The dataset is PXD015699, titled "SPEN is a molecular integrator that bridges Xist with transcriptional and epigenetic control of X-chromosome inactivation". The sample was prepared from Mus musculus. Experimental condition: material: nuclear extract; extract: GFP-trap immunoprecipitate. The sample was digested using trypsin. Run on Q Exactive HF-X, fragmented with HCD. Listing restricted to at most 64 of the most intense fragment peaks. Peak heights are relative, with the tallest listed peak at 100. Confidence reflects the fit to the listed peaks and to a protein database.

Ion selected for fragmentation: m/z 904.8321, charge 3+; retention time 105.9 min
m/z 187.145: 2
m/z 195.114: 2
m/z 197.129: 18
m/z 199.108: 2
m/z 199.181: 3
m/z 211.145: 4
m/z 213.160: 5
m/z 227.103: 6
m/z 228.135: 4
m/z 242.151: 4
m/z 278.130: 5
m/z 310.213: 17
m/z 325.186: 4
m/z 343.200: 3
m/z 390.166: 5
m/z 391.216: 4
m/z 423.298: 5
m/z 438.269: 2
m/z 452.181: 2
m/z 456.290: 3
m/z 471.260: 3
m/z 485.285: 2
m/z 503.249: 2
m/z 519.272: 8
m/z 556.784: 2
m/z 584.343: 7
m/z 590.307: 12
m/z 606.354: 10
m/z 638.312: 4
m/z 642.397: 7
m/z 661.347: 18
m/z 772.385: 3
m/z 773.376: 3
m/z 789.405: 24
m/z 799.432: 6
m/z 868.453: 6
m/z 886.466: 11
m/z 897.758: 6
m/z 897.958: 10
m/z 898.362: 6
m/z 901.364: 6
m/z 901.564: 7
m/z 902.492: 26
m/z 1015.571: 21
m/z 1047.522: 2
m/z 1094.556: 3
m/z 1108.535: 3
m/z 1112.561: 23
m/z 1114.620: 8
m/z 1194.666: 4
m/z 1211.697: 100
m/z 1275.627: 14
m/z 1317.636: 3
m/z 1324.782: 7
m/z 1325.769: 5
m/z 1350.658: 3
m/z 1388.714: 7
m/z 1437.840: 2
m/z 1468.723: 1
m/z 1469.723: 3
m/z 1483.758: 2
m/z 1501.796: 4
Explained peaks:
* 278.130 = y2
* 391.216 = y3
* 519.272 = y4
* 590.307 = y5
* 661.347 = y6
* 789.405 = y7
* 902.492 = y8
* 1015.571 = y9
* 1211.697 = y11
* 606.354 = y11²⁺
* 1324.782 = y12
* 343.200 = b4
* 584.343 = b6
* 799.432 = b8
* 886.466 = b9
* 1112.561 = b11
* 1275.627 = b12
* 1388.714 = b13
* 1501.796 = b14
* 772.385 = y7-NH3
* 1194.666 = y11-NH3
* 325.186 = b4-H2O
* 438.269 = b5-H2O
* 868.453 = b9-H2O
* 1094.556 = b11-H2O
* 197.129 = internal PV
* 199.108 = internal PE-CO
* 211.145 = internal LP
* 213.160 = internal VL
* 227.103 = internal PE
* 242.151 = internal LQ
* 310.213 = internal LPV
* 390.166 = internal PEY
* 423.298 = internal LLPV
* 503.249 = internal PEYL
Top candidate: IAASLQSQSPEYLLPVLIQAAQLCR
How sure: 0.99
Alternative assignments: none found
Formula: C121H202N32O36S
Theoretical neutral mass: 2711.4680 Da
Error: +2.4 ppm
Intensity explained: 79%
Bond coverage: 16 of 24
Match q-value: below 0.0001
Protein: Signal recognition particle subunit SRP72 (Srp72, F8VQC1)
Measured neutral mass: 2711.474 Da
Stretches of unproven order: I1-S4, L5-Q6, S7-Q8, P10-E11, P15-V16, C24-R25